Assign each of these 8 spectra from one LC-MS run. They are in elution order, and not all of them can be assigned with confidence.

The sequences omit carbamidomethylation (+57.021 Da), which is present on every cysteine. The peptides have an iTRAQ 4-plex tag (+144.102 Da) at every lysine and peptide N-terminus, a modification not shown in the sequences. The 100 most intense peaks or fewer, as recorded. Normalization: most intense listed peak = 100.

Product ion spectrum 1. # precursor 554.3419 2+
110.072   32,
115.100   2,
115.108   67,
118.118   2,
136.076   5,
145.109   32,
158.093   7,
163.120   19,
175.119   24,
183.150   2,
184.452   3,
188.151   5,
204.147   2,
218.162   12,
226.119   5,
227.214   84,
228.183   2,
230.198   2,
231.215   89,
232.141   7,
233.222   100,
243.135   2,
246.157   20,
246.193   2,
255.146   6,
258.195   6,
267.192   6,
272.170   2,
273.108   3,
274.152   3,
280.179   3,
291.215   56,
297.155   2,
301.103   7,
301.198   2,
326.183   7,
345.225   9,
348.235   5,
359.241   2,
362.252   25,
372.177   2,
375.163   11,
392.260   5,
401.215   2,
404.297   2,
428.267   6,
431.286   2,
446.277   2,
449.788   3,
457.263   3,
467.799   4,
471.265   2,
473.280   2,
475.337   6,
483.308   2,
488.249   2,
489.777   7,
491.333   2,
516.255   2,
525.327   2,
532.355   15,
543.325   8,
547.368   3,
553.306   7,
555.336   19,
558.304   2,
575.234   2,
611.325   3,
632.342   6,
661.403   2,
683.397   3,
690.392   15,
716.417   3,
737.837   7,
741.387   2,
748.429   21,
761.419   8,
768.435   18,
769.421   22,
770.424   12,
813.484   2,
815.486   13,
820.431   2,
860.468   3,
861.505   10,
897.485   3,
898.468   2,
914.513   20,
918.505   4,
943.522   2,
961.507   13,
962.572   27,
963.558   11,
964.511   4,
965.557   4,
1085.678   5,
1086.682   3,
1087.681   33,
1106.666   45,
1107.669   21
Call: TLSEGIAK picked at isotope +1 (confidence 0.90)
Modified residues: only the fixed ones
Chemical formula: C43[13C]6H87N11[15N]2O15
Calculated monoisotopic mass: 1105.6587 Da
Explained intensity: 31%
Protein: tRNA pseudouridine synthase B (truB, Q5F8W8)
Organism: Neisseria gonorrhoeae
Order not shown by the fragments: none
Fragment ions:
mz,ion
115.108,reporter ion
291.215,y1
1106.666,precursor
145.109,whole tag
362.252,y2
1107.669,precursor M+1
748.429,y6
246.157,b1
532.355,y4
218.162,a1
861.505,y7
345.225,y2-NH3
428.267,b3-H2O
632.342,b5
475.337,y3
359.241,b2
446.277,b3
661.403,y5

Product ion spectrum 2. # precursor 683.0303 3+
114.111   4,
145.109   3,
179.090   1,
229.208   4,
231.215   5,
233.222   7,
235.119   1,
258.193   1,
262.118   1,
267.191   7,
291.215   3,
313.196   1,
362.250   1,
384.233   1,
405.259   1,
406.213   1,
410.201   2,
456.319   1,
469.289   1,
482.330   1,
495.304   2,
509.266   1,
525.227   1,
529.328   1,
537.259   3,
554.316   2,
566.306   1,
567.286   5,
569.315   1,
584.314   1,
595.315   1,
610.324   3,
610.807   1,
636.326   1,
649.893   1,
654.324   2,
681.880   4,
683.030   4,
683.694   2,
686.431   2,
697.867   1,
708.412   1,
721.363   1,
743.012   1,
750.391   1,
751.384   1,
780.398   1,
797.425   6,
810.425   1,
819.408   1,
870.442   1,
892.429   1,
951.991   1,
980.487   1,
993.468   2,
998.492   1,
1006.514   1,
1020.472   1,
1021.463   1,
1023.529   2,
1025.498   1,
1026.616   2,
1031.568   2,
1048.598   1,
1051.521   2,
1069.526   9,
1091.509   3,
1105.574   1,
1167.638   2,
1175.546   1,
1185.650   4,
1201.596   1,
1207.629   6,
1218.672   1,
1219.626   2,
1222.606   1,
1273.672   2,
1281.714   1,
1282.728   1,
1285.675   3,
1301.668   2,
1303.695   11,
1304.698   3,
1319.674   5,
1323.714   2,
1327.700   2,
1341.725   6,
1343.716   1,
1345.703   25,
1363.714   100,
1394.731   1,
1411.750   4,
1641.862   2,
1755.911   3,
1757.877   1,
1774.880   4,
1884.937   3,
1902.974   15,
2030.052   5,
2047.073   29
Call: FNMVPHEPSRPVQAK with a sodium ion in place of a proton (+21.982 Da); the site is not settled (confidence 0.40)
Fragment ions:
mz,ion
2047.073,precursor
114.111,reporter ion
683.030,precursor³⁺
1411.750,y11
1755.911,y14
145.109,whole tag
537.259,b3
291.215,y1
1026.616,y8
993.468,a7
1641.862,y13
686.431,y5
636.326,b4
509.266,a3
1394.731,y11-NH3
362.250,y2
697.867,y11-NH3²⁺
870.442,b6
1021.463,b7

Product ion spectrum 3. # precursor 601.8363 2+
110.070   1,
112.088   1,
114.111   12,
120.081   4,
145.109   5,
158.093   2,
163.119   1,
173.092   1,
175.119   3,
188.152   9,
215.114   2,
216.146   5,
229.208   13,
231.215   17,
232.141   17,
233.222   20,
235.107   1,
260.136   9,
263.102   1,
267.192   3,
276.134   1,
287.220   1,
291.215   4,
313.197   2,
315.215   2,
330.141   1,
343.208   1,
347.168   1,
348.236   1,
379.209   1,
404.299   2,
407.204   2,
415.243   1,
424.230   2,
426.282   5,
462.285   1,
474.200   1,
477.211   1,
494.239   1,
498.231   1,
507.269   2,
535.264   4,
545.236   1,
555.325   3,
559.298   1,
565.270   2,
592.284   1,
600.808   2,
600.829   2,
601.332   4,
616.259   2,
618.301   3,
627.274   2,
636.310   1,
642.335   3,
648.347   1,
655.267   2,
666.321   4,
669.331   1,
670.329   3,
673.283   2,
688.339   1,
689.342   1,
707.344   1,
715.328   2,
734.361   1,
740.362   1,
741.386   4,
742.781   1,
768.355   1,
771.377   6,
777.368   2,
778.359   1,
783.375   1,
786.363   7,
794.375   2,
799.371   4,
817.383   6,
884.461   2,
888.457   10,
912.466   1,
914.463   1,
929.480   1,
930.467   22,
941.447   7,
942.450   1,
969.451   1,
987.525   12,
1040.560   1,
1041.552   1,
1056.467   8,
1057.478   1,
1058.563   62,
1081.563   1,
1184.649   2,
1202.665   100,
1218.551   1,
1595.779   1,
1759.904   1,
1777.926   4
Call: AVFGEELK and a sodium ion in place of a proton (+21.982 Da), position not fixed by the fragments (confidence 0.40)
Fragment ions:
mz,ion
1202.665,precursor
987.525,y7
114.111,reporter ion
888.457,y6
188.152,a1
771.377,a6
145.109,whole tag
216.146,b1
291.215,y1
741.386,y5
799.371,b6
120.081,F immonium
670.329,b5
642.335,a5
404.299,y2
315.215,b2
287.220,a2
462.285,b3

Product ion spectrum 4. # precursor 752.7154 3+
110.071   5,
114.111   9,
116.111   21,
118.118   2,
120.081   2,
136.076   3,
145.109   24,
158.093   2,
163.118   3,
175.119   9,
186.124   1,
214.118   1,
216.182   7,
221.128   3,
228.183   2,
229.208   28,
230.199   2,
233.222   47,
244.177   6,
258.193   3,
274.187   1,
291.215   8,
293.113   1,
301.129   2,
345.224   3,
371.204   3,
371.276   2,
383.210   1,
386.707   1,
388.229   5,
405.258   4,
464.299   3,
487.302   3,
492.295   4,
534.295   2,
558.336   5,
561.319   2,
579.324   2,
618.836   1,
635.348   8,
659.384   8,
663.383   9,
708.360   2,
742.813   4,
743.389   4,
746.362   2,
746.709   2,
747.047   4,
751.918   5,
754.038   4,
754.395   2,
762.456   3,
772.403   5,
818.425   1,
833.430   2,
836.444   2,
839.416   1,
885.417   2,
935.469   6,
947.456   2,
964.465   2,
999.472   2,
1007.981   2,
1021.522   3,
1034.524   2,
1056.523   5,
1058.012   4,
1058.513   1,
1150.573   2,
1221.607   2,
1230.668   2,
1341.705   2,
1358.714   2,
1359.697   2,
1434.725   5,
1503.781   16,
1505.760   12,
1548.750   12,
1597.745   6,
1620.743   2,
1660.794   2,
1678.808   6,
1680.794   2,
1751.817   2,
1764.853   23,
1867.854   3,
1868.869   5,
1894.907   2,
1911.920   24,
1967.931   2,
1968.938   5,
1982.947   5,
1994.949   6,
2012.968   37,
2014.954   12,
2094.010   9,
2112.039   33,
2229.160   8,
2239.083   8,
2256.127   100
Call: LLYEVGSDEAVYHTENK picked at isotope +1 (confidence 0.90)
Modified residues: only the fixed ones
Chemical formula: C95[13C]6H155N23[15N]2O33
Calculated monoisotopic mass: 2254.1361 Da
Explained intensity: 22%
Order not shown by the fragments: Y3-E4, G6-D8
Fragment ions:
mz,ion
145.109,whole tag
116.111,reporter ion
114.111,reporter ion
663.383,b4
635.348,y4
291.215,y1
935.469,y6
1868.869,y15-NH3 M+1
772.403,y5
110.071,H immonium
388.229,y2-NH3
747.047,precursor-NH3³⁺ M+1
405.258,y2
136.076,Y immonium
258.193,b1
762.456,b5
1021.522,b8
1867.854,y15-NH3
371.276,b2
999.472,y16²⁺
230.199,a1
746.709,precursor-NH3³⁺
754.395,y5-H2O
1221.607,b10
1150.573,b9
534.295,y3
1034.524,y7
274.187,y1-NH3
386.707,y5²⁺

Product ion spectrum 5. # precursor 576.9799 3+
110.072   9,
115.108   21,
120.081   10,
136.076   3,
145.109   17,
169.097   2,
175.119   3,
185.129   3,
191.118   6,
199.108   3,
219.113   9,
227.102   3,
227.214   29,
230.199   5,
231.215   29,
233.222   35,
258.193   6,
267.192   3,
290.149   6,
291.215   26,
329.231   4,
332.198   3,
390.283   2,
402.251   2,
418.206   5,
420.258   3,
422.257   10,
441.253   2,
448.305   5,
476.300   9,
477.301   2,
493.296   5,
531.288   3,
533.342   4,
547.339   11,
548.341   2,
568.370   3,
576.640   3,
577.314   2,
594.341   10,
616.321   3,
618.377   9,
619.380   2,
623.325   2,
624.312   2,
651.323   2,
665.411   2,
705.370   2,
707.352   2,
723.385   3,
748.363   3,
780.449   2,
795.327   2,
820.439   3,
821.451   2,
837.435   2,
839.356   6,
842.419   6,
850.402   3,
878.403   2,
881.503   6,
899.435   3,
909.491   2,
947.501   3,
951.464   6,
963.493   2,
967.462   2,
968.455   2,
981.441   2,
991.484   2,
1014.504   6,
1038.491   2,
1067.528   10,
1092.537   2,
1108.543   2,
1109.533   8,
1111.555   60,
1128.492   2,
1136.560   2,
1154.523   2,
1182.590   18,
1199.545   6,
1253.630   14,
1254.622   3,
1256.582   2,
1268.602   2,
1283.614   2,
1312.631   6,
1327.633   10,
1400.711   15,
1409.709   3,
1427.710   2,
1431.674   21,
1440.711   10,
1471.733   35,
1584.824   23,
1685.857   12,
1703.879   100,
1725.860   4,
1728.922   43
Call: unknown

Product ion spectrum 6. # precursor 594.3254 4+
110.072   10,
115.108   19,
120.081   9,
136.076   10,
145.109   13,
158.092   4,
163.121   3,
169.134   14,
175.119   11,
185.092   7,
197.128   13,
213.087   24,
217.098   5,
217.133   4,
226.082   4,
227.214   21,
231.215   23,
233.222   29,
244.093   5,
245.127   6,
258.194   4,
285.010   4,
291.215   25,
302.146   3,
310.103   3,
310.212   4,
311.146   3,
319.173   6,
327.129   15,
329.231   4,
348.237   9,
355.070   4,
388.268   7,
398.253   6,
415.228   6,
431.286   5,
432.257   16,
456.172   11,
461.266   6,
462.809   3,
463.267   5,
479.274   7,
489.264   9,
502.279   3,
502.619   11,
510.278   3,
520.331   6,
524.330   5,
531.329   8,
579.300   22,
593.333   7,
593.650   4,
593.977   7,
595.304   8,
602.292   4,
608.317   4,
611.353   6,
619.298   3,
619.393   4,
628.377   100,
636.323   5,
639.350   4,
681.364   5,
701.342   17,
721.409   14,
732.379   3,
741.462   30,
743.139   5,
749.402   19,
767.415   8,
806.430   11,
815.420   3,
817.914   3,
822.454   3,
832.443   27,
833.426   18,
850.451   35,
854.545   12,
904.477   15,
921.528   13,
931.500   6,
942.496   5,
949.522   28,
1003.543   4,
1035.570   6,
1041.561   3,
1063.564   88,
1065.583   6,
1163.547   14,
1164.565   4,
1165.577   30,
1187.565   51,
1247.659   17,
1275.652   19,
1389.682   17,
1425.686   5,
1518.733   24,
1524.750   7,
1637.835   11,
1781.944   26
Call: RYDGLTVNPDNEILPVLGSR picked at isotope +2 (confidence 0.99)
Modified residues: only the fixed ones
Chemical formula: C101[13C]3H170N29[15N]O33
Calculated monoisotopic mass: 2371.2618 Da
Explained intensity: 56%
Order not shown by the fragments: R1-D3, P9-D10, G18-S19
Fragment ions:
mz,ion
628.377,y6
1063.564,b8
850.451,b6
741.462,y7
949.522,b7
832.443,b6-H2O
213.087,PD internal
1518.733,b12
579.300,b3
1275.652,b10
749.402,b5
115.108,reporter ion
833.426,b6-NH3
1389.682,b11
432.257,y4
327.129,NPD internal
169.134,PV-CO internal
721.409,a5
921.528,a7
145.109,whole tag
197.128,PV internal
854.545,y8
175.119,y1
456.172,PDNE internal
136.076,Y immonium
531.329,y5
185.092,PD-CO internal
611.353,y6-NH3
245.127,y2-NH3
1035.570,a8
319.173,y3
415.228,y4-NH3
244.093,NE internal
636.323,b4
310.212,LPV internal
158.092,y1-NH3
226.082,NE-H2O internal
302.146,y3-NH3
732.379,b5-NH3
619.298,b4-NH3
822.454,a6

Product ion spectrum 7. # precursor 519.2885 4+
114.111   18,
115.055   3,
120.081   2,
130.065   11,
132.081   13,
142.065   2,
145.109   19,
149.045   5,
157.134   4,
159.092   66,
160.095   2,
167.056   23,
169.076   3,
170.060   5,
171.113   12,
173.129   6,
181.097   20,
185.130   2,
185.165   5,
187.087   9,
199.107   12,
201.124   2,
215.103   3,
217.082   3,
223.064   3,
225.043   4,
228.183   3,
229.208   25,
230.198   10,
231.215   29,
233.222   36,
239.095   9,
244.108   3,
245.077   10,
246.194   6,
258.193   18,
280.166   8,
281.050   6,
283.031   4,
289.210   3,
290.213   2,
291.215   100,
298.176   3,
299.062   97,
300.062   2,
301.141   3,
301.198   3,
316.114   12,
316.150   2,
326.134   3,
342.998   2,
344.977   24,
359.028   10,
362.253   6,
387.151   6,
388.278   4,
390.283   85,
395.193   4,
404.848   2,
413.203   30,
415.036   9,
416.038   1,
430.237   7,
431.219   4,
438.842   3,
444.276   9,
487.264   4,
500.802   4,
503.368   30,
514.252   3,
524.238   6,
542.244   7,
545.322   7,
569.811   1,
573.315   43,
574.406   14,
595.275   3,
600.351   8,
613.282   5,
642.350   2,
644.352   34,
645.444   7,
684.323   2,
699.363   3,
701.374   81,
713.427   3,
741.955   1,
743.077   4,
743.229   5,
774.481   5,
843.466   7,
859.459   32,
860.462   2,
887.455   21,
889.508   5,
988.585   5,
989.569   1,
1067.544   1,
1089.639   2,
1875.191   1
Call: LWEAGWPTVDEAALVK picked at isotope +1 (confidence 0.99)
Modified residues: only the fixed ones
Chemical formula: C92[13C]6H149N21[15N]2O26
Calculated monoisotopic mass: 2072.1186 Da
Explained intensity: 63%
Protein: Leucine--tRNA ligase (leuS, Q5FAJ3)
Organism: Neisseria gonorrhoeae
Order not shown by the fragments: none
Fragment ions:
mz,ion
291.215,y1
390.283,y2
701.374,b5
159.092,W immonium
573.315,b3
644.352,b4
859.459,a6
413.203,PTVD internal
503.368,y3
887.455,b6
181.097,PT-H2O internal
145.109,whole tag
114.111,reporter ion
258.193,b1
574.406,y4
199.107,PT internal
171.113,PT-CO internal
316.114,DEA internal
230.198,a1
245.077,DE internal
444.276,b2
280.166,PTV-H2O internal
542.244,PTVDE internal
545.322,y9²⁺
645.444,y5
173.129,TV-CO internal
387.151,DEAA internal
889.508,y7
613.282,PTVDEA internal
774.481,y6
988.585,y8
157.134,AL-CO internal
217.082,DE-CO internal
244.108,GW internal
298.176,PTV internal
215.103,VD internal
316.150,TVD internal
860.462,a6 M+1
201.124,TV internal
160.095,W immonium M+1
1089.639,y9
185.130,AL internal
1067.544,b8-H2O

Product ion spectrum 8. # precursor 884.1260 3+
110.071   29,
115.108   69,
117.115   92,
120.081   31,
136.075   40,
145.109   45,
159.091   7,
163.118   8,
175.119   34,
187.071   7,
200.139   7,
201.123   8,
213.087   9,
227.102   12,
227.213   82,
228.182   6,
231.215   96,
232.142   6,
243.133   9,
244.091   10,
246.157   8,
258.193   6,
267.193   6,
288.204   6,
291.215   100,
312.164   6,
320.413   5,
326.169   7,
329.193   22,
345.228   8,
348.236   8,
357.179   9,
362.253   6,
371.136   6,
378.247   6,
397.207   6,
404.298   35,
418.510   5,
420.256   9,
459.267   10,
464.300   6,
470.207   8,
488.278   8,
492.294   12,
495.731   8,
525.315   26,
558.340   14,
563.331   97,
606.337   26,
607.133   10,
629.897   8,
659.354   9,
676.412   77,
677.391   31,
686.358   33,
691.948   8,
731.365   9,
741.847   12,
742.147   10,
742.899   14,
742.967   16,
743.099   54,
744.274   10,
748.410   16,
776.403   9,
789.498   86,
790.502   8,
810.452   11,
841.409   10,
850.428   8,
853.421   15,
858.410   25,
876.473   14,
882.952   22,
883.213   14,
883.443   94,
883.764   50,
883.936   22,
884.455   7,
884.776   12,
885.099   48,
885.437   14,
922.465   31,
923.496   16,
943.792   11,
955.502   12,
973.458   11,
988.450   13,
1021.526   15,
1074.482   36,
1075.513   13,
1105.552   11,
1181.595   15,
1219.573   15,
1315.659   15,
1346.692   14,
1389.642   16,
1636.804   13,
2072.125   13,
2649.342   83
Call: LAYAIILEN(+0.98)ISDISEGDTAANPGR picked at isotope +2 (confidence 0.80); or LAYAIILENISDISEGDTAANPGR picked at isotope +3 (confidence 0.10)
The extra dalton could be deamidation or an isotope peak.
Fragment ions for the leading candidate:
mz,ion
563.331,b4
117.115,reporter ion
789.498,b6
676.412,b5
115.108,reporter ion
145.109,whole tag
136.075,Y immonium
1074.482,y11
175.119,y1
686.358,y7
858.410,y9
329.193,y3
492.294,b3
790.502,b6 M+1
464.300,a3
312.164,y3-NH3
258.193,b1
232.142,y2

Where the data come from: Sample species: Neisseria gonorrhoeae. Experimental condition: material: cells; medium: GC agar; time: 20 h growth; extract: whole-cell lysate, tryptic peptides; itraq channels: reference strain ATCC 49226 (114) and three cephalosporin-resistant clinical isolates (115, 116, 117). Digestion protease: trypsin. Instrument = Q Exactive.